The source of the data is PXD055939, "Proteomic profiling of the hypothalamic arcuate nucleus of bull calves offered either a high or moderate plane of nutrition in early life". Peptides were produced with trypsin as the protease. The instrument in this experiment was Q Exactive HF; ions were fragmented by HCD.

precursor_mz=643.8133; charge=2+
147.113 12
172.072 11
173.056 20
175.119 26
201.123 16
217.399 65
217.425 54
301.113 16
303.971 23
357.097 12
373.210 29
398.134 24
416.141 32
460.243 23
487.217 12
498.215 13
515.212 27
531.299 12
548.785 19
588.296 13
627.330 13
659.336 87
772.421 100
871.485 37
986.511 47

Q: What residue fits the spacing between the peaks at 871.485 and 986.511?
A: The gap equals 115.026 and corresponds to aspartate (D), which has a residue mass of 115.027.

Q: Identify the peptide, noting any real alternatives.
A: DGQDVIAQSPEK
Match probability: 99%

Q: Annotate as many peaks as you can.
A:
- y7, 772.421
- y6, 659.336
- y9, 986.511
- y8, 871.485
- b4, 416.141
- y3, 373.210
- b5, 515.212
- b4-H2O, 398.134
- y4, 460.243
- b2, 173.056
- y10-H2O^2, 548.785
- b3, 301.113
- y5, 588.296
- y1, 147.113
- a5, 487.217

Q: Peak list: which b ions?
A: b2, b3, b4 and b5.

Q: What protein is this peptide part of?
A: SAFB-like transcription modulator (SLTM, A0A3Q1NB02), residues 281 to 292.

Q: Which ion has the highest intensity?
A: m/z: 772.421 | Ion: y7 | Description: the last 7 residues (IAQSPEK), charge 1+

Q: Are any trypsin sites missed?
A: No site was missed.